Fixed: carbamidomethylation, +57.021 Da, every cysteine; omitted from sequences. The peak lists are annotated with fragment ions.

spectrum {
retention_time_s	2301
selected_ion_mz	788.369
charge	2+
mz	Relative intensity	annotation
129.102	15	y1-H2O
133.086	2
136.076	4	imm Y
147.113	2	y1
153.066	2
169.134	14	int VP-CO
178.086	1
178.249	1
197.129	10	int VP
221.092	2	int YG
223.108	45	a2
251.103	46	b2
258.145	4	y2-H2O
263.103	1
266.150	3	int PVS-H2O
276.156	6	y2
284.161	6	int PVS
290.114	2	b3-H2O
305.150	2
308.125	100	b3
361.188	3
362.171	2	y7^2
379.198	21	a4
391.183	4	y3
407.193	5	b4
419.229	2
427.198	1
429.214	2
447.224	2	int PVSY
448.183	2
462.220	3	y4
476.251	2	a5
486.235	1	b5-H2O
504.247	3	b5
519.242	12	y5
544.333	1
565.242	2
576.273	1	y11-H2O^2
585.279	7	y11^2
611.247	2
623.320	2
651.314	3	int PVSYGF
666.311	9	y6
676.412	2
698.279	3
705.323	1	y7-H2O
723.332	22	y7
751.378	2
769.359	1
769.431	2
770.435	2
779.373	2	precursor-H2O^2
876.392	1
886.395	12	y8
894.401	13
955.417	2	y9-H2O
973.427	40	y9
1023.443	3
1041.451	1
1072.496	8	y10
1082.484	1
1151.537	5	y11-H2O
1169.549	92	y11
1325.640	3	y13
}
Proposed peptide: SYGVPVSYGFGADEK 99%
Bonds covered: 13 of 14
Measured neutral mass: 1574.723 Da
Order not shown by the fragments: S1-Y2

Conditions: Sample: Prevotella intermedia ATCC 25611 = DSM 20706. Recorded for this sample: strain: ATCC 25611. Proteins were proteolysed with trypsin. Instrument: Orbitrap Fusion Lumos.